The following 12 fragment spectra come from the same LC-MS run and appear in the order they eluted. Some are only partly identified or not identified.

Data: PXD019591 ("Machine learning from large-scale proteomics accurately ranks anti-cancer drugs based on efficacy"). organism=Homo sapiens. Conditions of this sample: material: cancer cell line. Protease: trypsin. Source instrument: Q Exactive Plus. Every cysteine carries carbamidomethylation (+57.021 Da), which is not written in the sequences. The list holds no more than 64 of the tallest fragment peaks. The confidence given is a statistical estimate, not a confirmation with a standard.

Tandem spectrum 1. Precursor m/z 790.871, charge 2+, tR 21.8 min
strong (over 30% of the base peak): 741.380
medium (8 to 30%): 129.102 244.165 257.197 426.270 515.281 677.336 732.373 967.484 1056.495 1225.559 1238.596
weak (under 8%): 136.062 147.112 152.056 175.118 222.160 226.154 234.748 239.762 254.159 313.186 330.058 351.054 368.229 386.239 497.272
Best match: KKEEPSQNDIS(+79.97)PK picked at isotope +1 (90%)
Molecular formula: C63H107N18O27P
Identified fragments: y1 +K = 147.112; y2 +P = 244.165; b2 +KK = 257.197; b3 +E = 386.239; b4 +E = 515.281; b9 = 1056.495; y1-H2O = 129.102; y2-H2O = 226.154; y3-H3PO4 = 313.186; y4-H3PO4 = 426.270; y9-H3PO4 = 967.484; y11-H3PO4 = 1225.559; y12-H3PO4(2+) = 677.336; b3-H2O = 368.229; b4-H2O = 497.272; b11-H3PO4 = 1238.596; parent-H3PO4(2+) = 741.380

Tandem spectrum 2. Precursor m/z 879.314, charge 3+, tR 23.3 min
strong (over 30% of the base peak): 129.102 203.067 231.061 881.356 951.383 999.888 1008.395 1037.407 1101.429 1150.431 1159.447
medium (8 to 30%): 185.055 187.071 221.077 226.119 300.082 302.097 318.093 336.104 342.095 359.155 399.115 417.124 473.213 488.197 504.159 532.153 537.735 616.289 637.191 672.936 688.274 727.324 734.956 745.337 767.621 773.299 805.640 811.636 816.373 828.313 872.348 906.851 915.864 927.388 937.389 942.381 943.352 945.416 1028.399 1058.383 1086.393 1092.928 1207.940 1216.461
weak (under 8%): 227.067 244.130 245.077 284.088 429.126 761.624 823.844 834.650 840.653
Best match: no reliable match

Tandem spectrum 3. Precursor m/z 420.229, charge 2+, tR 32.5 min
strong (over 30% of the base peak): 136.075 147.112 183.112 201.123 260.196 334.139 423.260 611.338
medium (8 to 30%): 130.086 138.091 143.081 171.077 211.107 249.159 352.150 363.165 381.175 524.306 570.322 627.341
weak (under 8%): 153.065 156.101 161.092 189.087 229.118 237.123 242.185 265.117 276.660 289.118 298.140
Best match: EVSTYIK (90%)
Molecular formula: C38H62N8O13
Identified fragments: y1 +K = 147.112; y2 +I = 260.196; y3 +Y = 423.260; y4 +T = 524.306; y5 +S = 611.338; b2 +EV = 229.118; y1-NH3 = 130.086; y2-H2O = 242.185; b2-H2O = 211.107; b3-H2O = 298.140; a2 = 201.123; int ST-CO = 161.092; int ST-H2O = 171.077; int ST = 189.087; int TY-CO = 237.123; int TY = 265.117; int STY-H2O = 334.139; int STY = 352.150; Imm-Y = 136.075

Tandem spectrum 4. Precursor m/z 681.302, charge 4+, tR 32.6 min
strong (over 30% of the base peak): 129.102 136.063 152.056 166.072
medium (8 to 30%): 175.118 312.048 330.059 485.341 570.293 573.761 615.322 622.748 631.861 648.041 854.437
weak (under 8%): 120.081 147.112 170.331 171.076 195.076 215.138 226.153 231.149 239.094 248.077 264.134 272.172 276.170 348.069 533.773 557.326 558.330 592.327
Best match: unidentified

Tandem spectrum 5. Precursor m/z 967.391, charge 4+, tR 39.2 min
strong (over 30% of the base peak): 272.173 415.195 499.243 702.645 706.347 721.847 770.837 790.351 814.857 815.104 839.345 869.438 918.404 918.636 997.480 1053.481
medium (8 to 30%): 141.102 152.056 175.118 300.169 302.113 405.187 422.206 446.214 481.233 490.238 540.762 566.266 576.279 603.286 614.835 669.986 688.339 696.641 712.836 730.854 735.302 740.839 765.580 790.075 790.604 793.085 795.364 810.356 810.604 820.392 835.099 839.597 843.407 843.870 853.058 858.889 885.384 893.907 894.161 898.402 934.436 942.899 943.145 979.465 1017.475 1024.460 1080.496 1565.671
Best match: not identified

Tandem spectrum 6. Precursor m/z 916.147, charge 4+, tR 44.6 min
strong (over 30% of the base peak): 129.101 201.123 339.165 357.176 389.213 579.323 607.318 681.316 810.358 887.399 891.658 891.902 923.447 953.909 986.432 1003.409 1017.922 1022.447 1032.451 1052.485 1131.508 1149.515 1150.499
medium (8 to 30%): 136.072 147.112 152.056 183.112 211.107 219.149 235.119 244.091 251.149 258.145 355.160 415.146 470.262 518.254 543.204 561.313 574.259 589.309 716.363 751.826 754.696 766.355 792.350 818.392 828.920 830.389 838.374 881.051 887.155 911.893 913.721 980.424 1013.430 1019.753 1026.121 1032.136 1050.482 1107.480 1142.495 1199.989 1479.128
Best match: EVQIHPDSDQISGLHGNSFHS(+79.97)EDEIEYENQK (70%) or EVQIHPDSDQISGLHGNS(+79.97)FHSEDEIEYENQK (10%) or EVQIHPDSDQIS(+79.97)GLHGNSFHSEDEIEYENQK (5%)
The fragments leave the site open.
Taxon: Homo sapiens
Identified fragments, assuming the first: y1 +K = 147.112; y3 +NQ = 389.213; y4 +E = 518.254; y5 +Y = 681.316; y6 +E = 810.358; y7 +I = 923.447; y8 +E = 1052.485; y16(2+) = 1003.409; y21(3+) = 838.374; y22(3+) +Q = 881.051; b3 +EVQ = 357.176; b4 +I = 470.262; b5 +H = 607.318; b10 = 1149.515; b24(3+) = 913.721; y1-H2O = 129.101; y2-NH3 = 258.145; y6-H2O = 792.350; y9-NH3 = 1150.499; y12-H3PO4(2+) = 751.826; y26-H3PO4(2+) = 1479.128; b2-H2O = 211.107; b3-H2O = 339.165; b5-H2O = 589.309; b10-H2O = 1131.508; a2 = 201.123; a5 = 579.323; parent-H3PO4(4+) = 891.658; parent-NH3(4+) = 911.893; int HP = 235.119; int DQ = 244.091; int IH = 251.149; int PDSD = 415.146; int PDSDQ = 543.204; parent-H3PO4(4+) 13C = 891.902

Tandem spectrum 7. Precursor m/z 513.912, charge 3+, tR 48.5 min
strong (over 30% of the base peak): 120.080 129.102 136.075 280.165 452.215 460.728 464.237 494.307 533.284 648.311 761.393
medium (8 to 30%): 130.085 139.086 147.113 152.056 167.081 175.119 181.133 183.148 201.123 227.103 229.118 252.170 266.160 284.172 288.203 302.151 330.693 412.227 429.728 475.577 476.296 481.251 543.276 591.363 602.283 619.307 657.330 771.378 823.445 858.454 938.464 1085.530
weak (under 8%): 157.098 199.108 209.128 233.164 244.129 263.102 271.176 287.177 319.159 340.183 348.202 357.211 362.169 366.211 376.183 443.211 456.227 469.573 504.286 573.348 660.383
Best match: unassigned

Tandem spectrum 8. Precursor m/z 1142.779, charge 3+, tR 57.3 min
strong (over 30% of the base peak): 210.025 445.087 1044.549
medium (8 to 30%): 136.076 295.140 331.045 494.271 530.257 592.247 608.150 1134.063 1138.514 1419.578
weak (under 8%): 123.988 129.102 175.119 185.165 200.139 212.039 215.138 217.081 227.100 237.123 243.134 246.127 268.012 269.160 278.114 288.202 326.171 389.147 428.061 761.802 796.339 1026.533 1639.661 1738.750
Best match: unassigned

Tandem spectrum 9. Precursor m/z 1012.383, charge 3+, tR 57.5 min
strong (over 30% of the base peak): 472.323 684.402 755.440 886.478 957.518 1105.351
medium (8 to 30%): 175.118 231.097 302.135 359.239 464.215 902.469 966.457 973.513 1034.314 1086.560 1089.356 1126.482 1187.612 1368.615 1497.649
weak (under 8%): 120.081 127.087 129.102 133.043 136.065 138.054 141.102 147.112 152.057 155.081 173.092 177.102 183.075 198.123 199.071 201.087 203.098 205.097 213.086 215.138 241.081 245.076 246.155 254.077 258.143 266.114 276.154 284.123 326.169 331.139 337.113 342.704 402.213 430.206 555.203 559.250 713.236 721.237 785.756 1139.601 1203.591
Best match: unassigned

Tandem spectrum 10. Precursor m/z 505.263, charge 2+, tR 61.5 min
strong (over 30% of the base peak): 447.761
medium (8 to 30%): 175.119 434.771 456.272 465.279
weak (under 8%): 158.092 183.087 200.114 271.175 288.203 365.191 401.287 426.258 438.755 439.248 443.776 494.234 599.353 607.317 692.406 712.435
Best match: no peptide assigned

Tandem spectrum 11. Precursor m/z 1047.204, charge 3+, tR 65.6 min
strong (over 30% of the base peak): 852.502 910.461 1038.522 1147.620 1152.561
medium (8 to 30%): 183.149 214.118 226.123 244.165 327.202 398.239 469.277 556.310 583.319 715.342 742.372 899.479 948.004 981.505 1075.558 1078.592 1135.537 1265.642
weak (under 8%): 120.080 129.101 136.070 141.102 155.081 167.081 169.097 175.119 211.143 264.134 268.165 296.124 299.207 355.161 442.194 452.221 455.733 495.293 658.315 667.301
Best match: not identified

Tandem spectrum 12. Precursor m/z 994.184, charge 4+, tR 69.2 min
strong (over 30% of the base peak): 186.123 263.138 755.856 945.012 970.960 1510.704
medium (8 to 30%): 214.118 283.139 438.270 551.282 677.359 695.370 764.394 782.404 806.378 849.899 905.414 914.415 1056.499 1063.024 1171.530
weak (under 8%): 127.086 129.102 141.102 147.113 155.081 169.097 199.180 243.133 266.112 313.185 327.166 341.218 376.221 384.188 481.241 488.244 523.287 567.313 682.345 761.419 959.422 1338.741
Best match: NVS(+79.97)TGSAENEEKS(+79.97)EVQAIIESTPELDMDKDLSGYK (30%) or NVS(+79.97)TGS(+79.97)AENEEKSEVQAIIESTPELDMDKDLSGYK (30%) or NVSTGS(+79.97)AENEEKS(+79.97)EVQAIIESTPELDMDKDLSGYK (10%)
The fragments leave the site open.
Identified fragments, assuming the first: y1 +K = 147.113; y5 = 567.313; y6 +D = 682.345; y9 +MDK = 1056.499; y10 +D = 1171.530; y13 +PEL = 1510.704; y13(2+) = 755.856; y14(2+) +T = 806.378; y15(2+) +S = 849.899; y16(2+) +E = 914.415; y17(2+) +I = 970.960; y19(2+) +AI = 1063.024; b2 +NV = 214.118; y1-H2O = 129.102; y16-H2O(2+) = 905.414; b3-H3PO4 = 283.139; b4-H3PO4 = 384.188; a2 = 186.123; int IE = 243.133; int QAI = 313.185